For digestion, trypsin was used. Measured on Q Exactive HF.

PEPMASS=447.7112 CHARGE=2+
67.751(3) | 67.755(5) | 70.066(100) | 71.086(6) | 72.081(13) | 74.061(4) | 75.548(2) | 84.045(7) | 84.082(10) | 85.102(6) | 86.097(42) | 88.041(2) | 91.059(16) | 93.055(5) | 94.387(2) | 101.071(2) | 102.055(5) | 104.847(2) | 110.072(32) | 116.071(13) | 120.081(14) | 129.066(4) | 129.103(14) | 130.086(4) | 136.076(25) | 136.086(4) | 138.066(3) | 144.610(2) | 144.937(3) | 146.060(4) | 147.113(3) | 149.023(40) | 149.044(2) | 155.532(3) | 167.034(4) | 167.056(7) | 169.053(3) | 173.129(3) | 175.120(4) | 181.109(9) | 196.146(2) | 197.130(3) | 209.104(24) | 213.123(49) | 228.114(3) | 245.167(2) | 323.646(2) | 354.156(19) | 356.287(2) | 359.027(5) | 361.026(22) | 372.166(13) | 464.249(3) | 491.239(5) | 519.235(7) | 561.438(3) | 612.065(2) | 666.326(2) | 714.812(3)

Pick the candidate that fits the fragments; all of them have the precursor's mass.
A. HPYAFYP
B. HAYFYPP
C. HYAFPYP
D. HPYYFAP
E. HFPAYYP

B, which is HAYFYPP. Looking at matched b and y ions, we get 1 for A, 5 for B, 3 for C, 1 for D and 1 for E.

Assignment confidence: 90%
Fragment assignments: {"116.071": "y1", "213.123": "y2", "209.104": "b2", "372.166": "b3", "519.235": "b4", "354.156": "b3-H2O", "181.109": "a2", "491.239": "a4", "70.066": "imm P", "110.072": "imm H", "120.081": "imm F", "136.076": "imm Y"}